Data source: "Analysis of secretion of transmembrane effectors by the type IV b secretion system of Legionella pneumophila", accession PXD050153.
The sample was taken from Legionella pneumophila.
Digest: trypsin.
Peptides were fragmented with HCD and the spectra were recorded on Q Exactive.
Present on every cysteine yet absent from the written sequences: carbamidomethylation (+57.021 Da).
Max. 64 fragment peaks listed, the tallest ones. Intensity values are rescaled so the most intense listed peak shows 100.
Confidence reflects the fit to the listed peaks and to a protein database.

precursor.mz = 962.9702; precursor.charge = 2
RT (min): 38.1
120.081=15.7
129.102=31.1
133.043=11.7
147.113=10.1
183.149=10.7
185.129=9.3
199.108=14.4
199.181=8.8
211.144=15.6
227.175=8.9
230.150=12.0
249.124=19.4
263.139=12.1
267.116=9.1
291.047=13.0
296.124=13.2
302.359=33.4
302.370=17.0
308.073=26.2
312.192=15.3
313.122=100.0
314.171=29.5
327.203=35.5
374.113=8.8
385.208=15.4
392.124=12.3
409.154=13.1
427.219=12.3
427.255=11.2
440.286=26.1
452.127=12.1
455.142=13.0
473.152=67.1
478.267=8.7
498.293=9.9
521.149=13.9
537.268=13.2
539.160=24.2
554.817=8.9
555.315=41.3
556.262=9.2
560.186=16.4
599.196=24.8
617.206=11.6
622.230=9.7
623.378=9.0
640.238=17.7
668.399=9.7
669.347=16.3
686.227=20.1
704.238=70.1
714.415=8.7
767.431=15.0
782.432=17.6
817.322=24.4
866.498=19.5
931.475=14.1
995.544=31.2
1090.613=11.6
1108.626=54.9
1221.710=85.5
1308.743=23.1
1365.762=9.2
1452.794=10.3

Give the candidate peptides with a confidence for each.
{"LPTKPTEVELISGSCM[Oxidation]F": "highly likely, 90%"}

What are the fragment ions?
313.122  y2
473.152  y3
560.186  y4
617.206  y5
704.238  y6
817.322  y7
211.144  b2
312.192  b3
440.286  b4
767.431  b7
866.498  b8
995.544  b9
1108.626  b10
554.817  b10++
1221.710  b11
1308.743  b12
1365.762  b13
1452.794  b14
249.124  y2-CH4SO
409.154  y3-CH4SO
455.142  y3-H2O
599.196  y5-H2O
640.238  y6-CH4SO
686.227  y6-H2O
1090.613  b10-H2O
183.149  a2
199.108  int. PT
199.181  int. LI-CO
227.175  int. LI
230.150  int. TK
308.073  int. CM[Oxidation]
327.203  int. PTK
392.124  int. SGSC
427.219  int. PTEV
452.127  int. GSCM[Oxidation]
556.262  int. PTEVE
669.347  int. PTEVEL
120.081  immonium F
133.043  immonium C(cam)

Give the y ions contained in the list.
y2, y3, y4, y5, y6 and y7.

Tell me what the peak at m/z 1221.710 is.
The ion at m/z 1221.710 is b11, corresponding to the first 11 residues (LPTKPTEVELI), charge 1+.

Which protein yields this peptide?
Glycosyltransferase family 2 protein (C3928_04590, A0A2S6F1L0), residues 169 to 185; the same sequence is also encoded elsewhere (other genes: 5).